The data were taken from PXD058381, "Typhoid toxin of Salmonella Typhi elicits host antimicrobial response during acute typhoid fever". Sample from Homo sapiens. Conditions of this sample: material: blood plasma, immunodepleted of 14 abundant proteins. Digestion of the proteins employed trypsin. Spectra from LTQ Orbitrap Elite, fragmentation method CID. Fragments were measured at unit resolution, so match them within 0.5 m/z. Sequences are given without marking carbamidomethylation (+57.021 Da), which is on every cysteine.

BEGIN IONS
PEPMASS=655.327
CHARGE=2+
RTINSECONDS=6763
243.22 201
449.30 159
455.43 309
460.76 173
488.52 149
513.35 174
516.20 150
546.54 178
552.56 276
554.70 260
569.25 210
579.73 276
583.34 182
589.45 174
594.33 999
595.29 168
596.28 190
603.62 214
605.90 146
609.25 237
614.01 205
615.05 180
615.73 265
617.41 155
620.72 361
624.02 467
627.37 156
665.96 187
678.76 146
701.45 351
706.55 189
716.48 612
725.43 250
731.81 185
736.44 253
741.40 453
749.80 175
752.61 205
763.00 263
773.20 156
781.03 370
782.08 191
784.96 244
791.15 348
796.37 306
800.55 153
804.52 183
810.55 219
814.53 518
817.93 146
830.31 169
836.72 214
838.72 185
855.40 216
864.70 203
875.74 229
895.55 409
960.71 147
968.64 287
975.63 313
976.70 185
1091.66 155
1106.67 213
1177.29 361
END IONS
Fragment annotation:
- 594.33: y5
- 741.40: y6 +F
- 855.40: y7 +N
- 968.64: y8 +L
- 243.22: b2 +LE
- 455.43: b4 +VL
- 716.48: b6 +NF
- 1106.67: b9 +DFQ
- 595.29: y5 isotope
Best candidate: LEVLNFDFQAN (0.99)
Elemental formula: C60H88N14O19
Backbone bonds with an ion: 6 of 10
Source protein: Apolipoprotein B-100 (APOB, P04114)
Location: 2801-2811
Species: Homo sapiens
Residues whose order the peaks leave open: L1-E2, D7-Q9, A10-N11